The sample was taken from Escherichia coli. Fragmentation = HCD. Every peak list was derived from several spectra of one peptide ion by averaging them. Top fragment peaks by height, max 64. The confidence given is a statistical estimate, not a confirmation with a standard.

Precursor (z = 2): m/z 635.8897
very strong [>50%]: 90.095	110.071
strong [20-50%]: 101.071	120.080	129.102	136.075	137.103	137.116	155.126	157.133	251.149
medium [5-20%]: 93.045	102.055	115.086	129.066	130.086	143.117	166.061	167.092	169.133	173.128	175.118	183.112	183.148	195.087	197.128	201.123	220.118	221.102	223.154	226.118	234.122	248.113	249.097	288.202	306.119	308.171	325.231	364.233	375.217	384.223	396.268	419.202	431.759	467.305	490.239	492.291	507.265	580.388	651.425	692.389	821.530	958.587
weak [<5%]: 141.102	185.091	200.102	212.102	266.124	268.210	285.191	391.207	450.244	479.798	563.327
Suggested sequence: AIQHGLAIAAGIK[Label:13C(6)15N(2)] (very strong, 99%)
PTMs: a heavy SILAC label on K13 | Elemental formula: C51[13C]6H99N15[15N]2O15 | Share of listed intensity explained: 43% | Backbone bonds with an ion: 10 of 12 | Organism: Escherichia coli | Stretches of unproven order: A1-Q3
Ion assignments:
imm(Q)	101.071
imm(H)	110.071
y1-H2O	137.116
y1	155.126
a2	157.133
int AAG	200.102
y2	268.210
a3	285.191
int HGL	308.171
y3	325.231
y4	396.268
b4	450.244
y5	467.305
y10^2+	479.798
b5-NH3	490.239
b5	507.265
y6	580.388
y7	651.425
y9	821.530
y10	958.587